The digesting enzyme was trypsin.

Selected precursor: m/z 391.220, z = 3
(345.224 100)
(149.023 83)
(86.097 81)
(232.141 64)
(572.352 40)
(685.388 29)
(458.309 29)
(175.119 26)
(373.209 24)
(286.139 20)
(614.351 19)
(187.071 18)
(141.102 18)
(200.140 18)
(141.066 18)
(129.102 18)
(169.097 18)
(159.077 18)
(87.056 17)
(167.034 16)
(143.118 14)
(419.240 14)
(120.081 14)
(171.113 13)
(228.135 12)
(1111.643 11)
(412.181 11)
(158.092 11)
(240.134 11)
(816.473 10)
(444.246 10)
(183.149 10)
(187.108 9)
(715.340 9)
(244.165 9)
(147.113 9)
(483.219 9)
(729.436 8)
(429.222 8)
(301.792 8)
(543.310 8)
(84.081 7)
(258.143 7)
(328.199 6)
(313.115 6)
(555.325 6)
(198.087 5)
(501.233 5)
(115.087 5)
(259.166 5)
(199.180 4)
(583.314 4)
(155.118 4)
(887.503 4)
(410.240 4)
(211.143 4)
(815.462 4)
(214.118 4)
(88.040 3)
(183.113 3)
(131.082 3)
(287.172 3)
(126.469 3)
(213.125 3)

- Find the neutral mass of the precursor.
  The calculation (m/z − 1.00728) × 3 returns 1170.638 Da.

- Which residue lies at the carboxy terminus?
  Arginine (R)

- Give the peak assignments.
  175.119 = y1 +R | 232.141 = y2 +G | 345.224 = y3 +L | 458.309 = y4 +I | 572.352 = y5 +N | 187.071 = b2 +AD | 286.139 = b3 +V | 501.233 = b6 +ASG | 158.092 = y1-NH3 | 328.199 = y3-NH3 | 555.325 = y5-NH3 | 483.219 = b6-H2O | 159.077 = a2 | 258.143 = a3 | 143.118 = int. VA-CO | 171.113 = int. VA | 200.140 = int. NI-CO | 214.118 = int. VN | 228.135 = int. NI | 86.097 = L/I immonium | 87.056 = N immonium | 88.040 = D immonium

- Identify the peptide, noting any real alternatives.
  ADVASGVNILGR (prob. 99%)

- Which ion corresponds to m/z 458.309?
  m/z 458.309 is identified as y4, representing the last 4 residues (ILGR), charge 1+.